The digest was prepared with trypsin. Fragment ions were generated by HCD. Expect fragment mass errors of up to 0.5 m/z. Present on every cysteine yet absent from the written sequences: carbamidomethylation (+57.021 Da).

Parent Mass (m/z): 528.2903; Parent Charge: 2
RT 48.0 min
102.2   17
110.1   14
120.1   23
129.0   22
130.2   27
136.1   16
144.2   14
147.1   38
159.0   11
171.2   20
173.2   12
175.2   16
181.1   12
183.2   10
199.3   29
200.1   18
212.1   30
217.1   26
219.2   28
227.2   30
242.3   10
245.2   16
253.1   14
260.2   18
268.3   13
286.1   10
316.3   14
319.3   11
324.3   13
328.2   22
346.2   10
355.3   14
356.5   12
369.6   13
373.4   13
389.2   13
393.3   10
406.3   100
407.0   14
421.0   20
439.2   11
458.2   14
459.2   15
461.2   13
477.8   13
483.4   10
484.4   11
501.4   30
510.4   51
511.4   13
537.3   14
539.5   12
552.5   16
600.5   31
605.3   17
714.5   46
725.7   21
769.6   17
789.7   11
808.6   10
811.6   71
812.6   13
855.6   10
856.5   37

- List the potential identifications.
  EDPNVQLIK (near certain, 99%)

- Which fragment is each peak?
  406.3 → y7++
811.6 → y7+
714.5 → y6+
147.1 → y1+
600.5 → y5+
501.4 → y4+
227.2 → b2-H2O+
130.2 → y1-NH3+
217.1 → a2+
260.2 → y2+
102.2 → a1+
245.2 → b2+
537.3 → b5-H2O+
812.6 → y7+ isotope
373.4 → y3+
439.2 → b4-NH3+
484.4 → y4-NH3+
242.3 → y2-H2O+

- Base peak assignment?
  That's y7++ at m/z 406.3, in other words the last 7 residues (PNVQLIK), charge 2+.

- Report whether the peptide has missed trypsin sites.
  There are none.